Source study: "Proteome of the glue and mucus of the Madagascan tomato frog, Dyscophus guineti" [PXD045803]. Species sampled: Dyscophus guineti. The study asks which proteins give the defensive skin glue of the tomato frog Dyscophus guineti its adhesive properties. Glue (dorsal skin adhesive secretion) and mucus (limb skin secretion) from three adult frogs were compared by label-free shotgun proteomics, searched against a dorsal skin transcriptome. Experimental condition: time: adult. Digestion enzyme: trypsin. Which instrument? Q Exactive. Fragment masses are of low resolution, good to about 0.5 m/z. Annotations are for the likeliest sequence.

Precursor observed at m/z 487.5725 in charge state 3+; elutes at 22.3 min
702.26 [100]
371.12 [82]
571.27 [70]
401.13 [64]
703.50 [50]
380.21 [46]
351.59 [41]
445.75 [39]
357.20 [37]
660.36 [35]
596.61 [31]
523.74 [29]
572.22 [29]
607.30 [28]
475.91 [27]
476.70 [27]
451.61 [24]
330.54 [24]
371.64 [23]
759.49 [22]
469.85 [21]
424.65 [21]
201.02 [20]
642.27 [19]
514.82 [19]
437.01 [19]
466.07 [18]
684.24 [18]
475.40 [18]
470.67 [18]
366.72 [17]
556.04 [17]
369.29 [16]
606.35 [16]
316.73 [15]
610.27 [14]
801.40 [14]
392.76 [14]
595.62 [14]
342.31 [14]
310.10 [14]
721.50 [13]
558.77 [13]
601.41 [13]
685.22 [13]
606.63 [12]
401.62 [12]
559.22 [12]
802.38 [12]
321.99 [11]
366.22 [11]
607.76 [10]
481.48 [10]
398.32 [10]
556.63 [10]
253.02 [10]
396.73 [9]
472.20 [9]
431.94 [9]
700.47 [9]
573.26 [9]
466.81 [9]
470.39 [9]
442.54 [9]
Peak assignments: y2+ = 310.10 | y5+ = 571.27 | y6+ = 702.26 | y6++ = 351.59 | y7+ = 801.40 | y7++ = 401.13 | b5+ = 559.22 | b6+ = 660.36 | b7+ = 759.49 | b7++ = 380.21 | b8++ = 445.75 | y5+ isotope = 572.22
Likeliest peptide: SRSDITVMSSSYK - confident
Elemental formula: C60H101N17O23S | Backbone bonds with an ion: 5 of 12 | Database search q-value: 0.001 | Precursor neutral mass: 1459.696 Da | Order not fixed by the main ion series: S1-I5, Y12-K13